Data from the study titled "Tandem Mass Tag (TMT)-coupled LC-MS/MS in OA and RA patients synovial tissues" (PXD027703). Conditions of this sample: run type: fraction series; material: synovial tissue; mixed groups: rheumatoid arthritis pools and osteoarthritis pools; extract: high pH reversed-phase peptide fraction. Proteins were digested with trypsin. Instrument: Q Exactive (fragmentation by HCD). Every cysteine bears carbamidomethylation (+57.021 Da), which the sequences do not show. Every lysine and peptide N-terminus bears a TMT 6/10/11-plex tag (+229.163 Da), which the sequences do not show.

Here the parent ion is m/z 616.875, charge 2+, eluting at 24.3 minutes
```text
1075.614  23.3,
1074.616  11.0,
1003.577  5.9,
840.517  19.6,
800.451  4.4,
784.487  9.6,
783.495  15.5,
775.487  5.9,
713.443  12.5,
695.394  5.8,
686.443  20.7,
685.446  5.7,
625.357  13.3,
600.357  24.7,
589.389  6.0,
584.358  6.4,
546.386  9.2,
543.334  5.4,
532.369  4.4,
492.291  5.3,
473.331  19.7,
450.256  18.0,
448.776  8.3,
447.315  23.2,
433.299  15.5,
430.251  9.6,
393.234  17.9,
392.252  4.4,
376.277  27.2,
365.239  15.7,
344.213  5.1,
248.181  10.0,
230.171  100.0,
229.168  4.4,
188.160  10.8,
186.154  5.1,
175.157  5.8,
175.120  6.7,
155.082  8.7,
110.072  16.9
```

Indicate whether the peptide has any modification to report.
No modifications to list.

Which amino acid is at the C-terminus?
It is lysine (K).

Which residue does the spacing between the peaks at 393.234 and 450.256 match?
The step is 57.022; glycine (G) has residue mass 57.021 and matches it.

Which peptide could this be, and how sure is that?
  YGPPGVGK | very high

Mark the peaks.
230.171 → whole tag
365.239 → a1
376.277 → y1
392.252 → y6++
393.234 → b1
433.299 → y2
450.256 → b2
532.369 → y3
589.389 → y4
686.443 → y5
783.495 → y6
800.451 → b6
840.517 → y7